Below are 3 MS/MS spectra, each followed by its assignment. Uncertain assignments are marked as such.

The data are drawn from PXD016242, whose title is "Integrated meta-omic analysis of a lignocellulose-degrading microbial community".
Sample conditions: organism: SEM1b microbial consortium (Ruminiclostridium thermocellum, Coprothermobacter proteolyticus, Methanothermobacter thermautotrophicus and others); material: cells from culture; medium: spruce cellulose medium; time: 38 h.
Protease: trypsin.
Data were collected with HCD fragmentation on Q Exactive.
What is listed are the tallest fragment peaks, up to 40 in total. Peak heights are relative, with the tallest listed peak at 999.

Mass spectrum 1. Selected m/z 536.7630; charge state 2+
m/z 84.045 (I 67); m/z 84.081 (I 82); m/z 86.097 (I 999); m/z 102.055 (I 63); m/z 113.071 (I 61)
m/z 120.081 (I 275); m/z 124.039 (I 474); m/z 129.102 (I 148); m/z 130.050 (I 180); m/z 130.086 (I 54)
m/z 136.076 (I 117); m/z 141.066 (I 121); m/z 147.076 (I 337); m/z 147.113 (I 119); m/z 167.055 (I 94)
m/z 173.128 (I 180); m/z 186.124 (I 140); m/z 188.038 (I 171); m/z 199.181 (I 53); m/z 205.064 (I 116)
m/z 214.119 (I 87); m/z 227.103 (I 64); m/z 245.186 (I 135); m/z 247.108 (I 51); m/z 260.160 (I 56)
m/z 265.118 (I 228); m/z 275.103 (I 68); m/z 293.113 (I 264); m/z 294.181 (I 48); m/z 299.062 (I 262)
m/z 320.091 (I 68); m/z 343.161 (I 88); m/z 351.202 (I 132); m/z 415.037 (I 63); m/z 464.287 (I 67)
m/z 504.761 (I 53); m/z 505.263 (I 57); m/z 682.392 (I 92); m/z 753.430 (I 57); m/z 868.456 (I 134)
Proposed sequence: GM(+15.99)DAFALGFK, 0.99
Modified residues: oxidation on M2; Taxon: Thermoclostridium stercorarium
Fragment assignments:
m/z 84.045 (I 67) ?; m/z 84.081 (I 82) Imm-K-NH3; m/z 86.097 (I 999) Imm-L/I; m/z 102.055 (I 63) ?; m/z 113.071 (I 61) ?
m/z 120.081 (I 275) Imm-F; m/z 124.039 (I 474) ?; m/z 129.102 (I 148) y(1)-H2O; m/z 130.050 (I 180) ?; m/z 130.086 (I 54) y(1)-NH3
m/z 136.076 (I 117) ?; m/z 141.066 (I 121) b(2)-CH4SO; m/z 147.076 (I 337) ?; m/z 147.113 (I 119) y(1); m/z 167.055 (I 94) ?
m/z 173.128 (I 180) ?; m/z 186.124 (I 140) ?; m/z 188.038 (I 171) ?; m/z 199.181 (I 53) ?; m/z 205.064 (I 116) b(2)
m/z 214.119 (I 87) ?; m/z 227.103 (I 64) ?; m/z 245.186 (I 135) ?; m/z 247.108 (I 51) ?; m/z 260.160 (I 56) ?
m/z 265.118 (I 228) ?; m/z 275.103 (I 68) ?; m/z 293.113 (I 264) ?; m/z 294.181 (I 48) y(2); m/z 299.062 (I 262) ?
m/z 320.091 (I 68) b(3); m/z 343.161 (I 88) ?; m/z 351.202 (I 132) y(3); m/z 415.037 (I 63) ?; m/z 464.287 (I 67) y(4)
m/z 504.761 (I 53) p-CH4SO++; m/z 505.263 (I 57) p-CH4SO++ M+1; m/z 682.392 (I 92) y(6); m/z 753.430 (I 57) y(7); m/z 868.456 (I 134) y(8)

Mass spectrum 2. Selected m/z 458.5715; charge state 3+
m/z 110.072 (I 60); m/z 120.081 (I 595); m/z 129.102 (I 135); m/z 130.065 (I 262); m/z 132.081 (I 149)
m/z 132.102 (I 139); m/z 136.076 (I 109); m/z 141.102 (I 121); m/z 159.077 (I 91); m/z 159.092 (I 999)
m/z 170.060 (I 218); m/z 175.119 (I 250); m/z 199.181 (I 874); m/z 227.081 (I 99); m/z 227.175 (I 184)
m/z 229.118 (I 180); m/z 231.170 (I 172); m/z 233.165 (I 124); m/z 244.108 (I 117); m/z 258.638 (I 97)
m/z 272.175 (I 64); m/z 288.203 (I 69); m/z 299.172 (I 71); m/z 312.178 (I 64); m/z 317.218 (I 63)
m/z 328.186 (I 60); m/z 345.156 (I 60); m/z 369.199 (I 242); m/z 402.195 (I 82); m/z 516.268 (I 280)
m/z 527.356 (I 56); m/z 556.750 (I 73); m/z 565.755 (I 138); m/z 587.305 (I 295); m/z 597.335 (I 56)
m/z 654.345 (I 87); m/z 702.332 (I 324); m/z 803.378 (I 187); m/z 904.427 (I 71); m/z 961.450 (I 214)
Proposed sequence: LLWGTTN(+0.98)AFGHR, 0.99
Modified residues: deamidation on N7; Taxon: Thermoclostridium stercorarium
Fragment assignments:
m/z 110.072 (I 60) Imm-H; m/z 120.081 (I 595) Imm-F; m/z 129.102 (I 135) ?; m/z 130.065 (I 262) ?; m/z 132.081 (I 149) ?
m/z 132.102 (I 139) ?; m/z 136.076 (I 109) ?; m/z 141.102 (I 121) ?; m/z 159.077 (I 91) internal GT; m/z 159.092 (I 999) Imm-W
m/z 170.060 (I 218) ?; m/z 175.119 (I 250) y(1); m/z 199.181 (I 874) a(2); m/z 227.081 (I 99) ?; m/z 227.175 (I 184) b(2)
m/z 229.118 (I 180) ?; m/z 231.170 (I 172) ?; m/z 233.165 (I 124) ?; m/z 244.108 (I 117) internal WG; m/z 258.638 (I 97) y(4)++
m/z 272.175 (I 64) ?; m/z 288.203 (I 69) ?; m/z 299.172 (I 71) ?; m/z 312.178 (I 64) y(2); m/z 317.218 (I 63) ?
m/z 328.186 (I 60) ?; m/z 345.156 (I 60) internal WGT; m/z 369.199 (I 242) y(3); m/z 402.195 (I 82) y(7)++; m/z 516.268 (I 280) y(4)
m/z 527.356 (I 56) ?; m/z 556.750 (I 73) ?; m/z 565.755 (I 138) y(10)-NH3++; m/z 587.305 (I 295) y(5); m/z 597.335 (I 56) ?
m/z 654.345 (I 87) ?; m/z 702.332 (I 324) y(6); m/z 803.378 (I 187) y(7); m/z 904.427 (I 71) y(8); m/z 961.450 (I 214) y(9)

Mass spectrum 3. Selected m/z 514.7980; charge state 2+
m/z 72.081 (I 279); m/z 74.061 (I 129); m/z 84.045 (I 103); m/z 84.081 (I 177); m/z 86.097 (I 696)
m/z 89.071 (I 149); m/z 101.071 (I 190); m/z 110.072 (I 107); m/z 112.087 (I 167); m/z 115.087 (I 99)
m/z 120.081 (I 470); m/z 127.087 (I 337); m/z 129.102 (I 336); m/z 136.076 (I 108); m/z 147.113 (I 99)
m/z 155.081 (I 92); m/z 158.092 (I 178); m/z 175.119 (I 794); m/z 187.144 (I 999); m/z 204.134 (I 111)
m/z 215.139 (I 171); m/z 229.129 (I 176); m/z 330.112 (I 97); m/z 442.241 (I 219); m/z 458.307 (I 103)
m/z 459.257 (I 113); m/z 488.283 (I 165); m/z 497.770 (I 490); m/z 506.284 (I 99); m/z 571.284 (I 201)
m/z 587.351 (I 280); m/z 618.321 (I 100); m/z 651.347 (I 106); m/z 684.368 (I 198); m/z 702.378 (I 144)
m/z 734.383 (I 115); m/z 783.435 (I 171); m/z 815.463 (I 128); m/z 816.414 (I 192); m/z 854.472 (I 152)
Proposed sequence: (+57.02)-RLDEIVAR, 0.80
Fragment assignments:
m/z 72.081 (I 279) Imm-V; m/z 74.061 (I 129) ?; m/z 84.045 (I 103) Imm-E-H2O; m/z 84.081 (I 177) ?; m/z 86.097 (I 696) Imm-L/I
m/z 89.071 (I 149) ?; m/z 101.071 (I 190) ?; m/z 110.072 (I 107) ?; m/z 112.087 (I 167) Imm-R-NH3; m/z 115.087 (I 99) ?
m/z 120.081 (I 470) ?; m/z 127.087 (I 337) ?; m/z 129.102 (I 336) ?; m/z 136.076 (I 108) ?; m/z 147.113 (I 99) ?
m/z 155.081 (I 92) ?; m/z 158.092 (I 178) y(1)-NH3; m/z 175.119 (I 794) y(1); m/z 187.144 (I 999) ?; m/z 204.134 (I 111) ?
m/z 215.139 (I 171) ?; m/z 229.129 (I 176) y(2)-NH3; m/z 330.112 (I 97) ?; m/z 442.241 (I 219) b(3); m/z 458.307 (I 103) y(4)
m/z 459.257 (I 113) ?; m/z 488.283 (I 165) ?; m/z 497.770 (I 490) ?; m/z 506.284 (I 99) p-NH3++; m/z 571.284 (I 201) b(4)
m/z 587.351 (I 280) y(5); m/z 618.321 (I 100) ?; m/z 651.347 (I 106) ?; m/z 684.368 (I 198) b(5); m/z 702.378 (I 144) y(6)
m/z 734.383 (I 115) ?; m/z 783.435 (I 171) b(6); m/z 815.463 (I 128) y(7); m/z 816.414 (I 192) ?; m/z 854.472 (I 152) b(7)